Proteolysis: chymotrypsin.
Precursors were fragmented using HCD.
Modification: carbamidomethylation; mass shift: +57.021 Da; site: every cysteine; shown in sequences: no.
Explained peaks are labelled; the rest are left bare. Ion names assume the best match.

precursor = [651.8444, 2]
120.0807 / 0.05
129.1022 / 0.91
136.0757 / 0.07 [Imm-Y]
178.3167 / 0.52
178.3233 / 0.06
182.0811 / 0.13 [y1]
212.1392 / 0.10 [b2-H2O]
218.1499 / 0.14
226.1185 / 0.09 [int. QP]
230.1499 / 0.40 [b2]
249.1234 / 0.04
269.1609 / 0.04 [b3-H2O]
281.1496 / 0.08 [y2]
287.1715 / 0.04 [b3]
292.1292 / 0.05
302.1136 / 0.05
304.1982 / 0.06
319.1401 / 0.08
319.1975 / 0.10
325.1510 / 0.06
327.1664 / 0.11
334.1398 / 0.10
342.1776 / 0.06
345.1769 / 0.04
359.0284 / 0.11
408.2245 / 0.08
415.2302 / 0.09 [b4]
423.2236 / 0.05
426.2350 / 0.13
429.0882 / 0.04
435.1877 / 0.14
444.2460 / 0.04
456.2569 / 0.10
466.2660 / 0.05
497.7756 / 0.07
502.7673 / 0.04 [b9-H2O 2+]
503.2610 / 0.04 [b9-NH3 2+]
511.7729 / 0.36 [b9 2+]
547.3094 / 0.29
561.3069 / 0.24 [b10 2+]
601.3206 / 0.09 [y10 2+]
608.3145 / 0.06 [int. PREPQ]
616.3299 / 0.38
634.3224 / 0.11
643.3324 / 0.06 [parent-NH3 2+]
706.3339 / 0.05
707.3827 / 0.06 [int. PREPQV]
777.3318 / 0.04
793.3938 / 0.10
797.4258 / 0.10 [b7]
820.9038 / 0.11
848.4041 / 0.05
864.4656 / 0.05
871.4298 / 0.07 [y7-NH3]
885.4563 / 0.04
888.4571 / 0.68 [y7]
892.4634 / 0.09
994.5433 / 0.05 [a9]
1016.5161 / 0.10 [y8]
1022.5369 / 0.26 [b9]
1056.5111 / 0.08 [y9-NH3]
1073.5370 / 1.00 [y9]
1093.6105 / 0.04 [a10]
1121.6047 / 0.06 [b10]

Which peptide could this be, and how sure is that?
TKGQPREPQVY
P(correct): 99%

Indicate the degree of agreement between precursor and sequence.
Calculated m/z 651.8437 implies an error of +1.1 ppm.